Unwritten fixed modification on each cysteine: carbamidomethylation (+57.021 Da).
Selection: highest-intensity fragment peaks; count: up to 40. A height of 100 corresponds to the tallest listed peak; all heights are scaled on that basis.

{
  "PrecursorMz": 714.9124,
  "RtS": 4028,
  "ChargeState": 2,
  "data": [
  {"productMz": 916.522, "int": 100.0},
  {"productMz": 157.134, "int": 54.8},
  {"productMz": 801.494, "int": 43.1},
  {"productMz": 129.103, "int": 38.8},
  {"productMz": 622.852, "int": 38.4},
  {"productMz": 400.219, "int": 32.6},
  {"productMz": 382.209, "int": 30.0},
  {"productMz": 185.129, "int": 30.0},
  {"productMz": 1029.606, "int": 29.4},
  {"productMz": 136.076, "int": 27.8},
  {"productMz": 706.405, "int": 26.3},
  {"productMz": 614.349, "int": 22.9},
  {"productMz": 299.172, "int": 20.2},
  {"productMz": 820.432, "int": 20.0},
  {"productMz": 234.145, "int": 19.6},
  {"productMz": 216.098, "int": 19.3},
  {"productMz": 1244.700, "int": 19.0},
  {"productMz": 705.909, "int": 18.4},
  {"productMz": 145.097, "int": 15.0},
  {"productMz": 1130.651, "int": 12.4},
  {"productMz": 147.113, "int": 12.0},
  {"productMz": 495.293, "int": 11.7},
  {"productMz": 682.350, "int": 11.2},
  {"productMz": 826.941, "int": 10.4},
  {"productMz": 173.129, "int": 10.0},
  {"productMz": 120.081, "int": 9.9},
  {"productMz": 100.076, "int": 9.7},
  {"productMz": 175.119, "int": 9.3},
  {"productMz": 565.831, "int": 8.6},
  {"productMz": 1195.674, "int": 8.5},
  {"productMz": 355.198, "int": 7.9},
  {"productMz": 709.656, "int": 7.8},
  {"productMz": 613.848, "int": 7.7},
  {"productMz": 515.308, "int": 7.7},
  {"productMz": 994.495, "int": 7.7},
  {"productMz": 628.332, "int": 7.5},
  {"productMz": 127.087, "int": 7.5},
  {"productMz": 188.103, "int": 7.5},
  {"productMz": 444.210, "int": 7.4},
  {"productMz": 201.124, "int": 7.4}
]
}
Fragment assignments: 147.113: y1 +K | 234.145: y2 +S | 801.494: y7 | 916.522: y8 +N(deam) | 1029.606: y9 +L | 515.308: y9(2+) | 1130.651: y10 +T | 565.831: y10(2+) | 1244.700: y11 +N | 622.852: y11(2+) | 185.129: b2 +AI | 299.172: b3 +N | 400.219: b4 +T | 628.332: b6 +LN(deam) | 1195.674: b11 | 129.103: y1-H2O | 613.848: y11-H2O(2+) | 382.209: b4-H2O | 495.293: b5-H2O | 157.134: a2 | 705.909: precursor-H2O(2+) | 706.405: precursor-NH3(2+) | 188.103: int. NT-CO | 216.098: int. NT | 444.210: int. NTLN(deam)
Peptide: AINTLN(deam)GLRLQSK [99%]
Molecular formula: C61H109N19O20
Calculated monoisotopic mass: 1427.8096 Da
Share of listed intensity explained: 77%
Cleavages seen: 7 of 12
Source protein: ELAV-like protein 1 (ELAVL1, Q15717)
Organism: Homo sapiens

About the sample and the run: The specimen is from Homo sapiens. Sample conditions: strain: K562; material: nuclear fraction; extract: total protein; method: nanoLC-MS/MS Q Exactive Plus, data-dependent. The proteins had been digested by trypsin. Fragmentation used: HCD.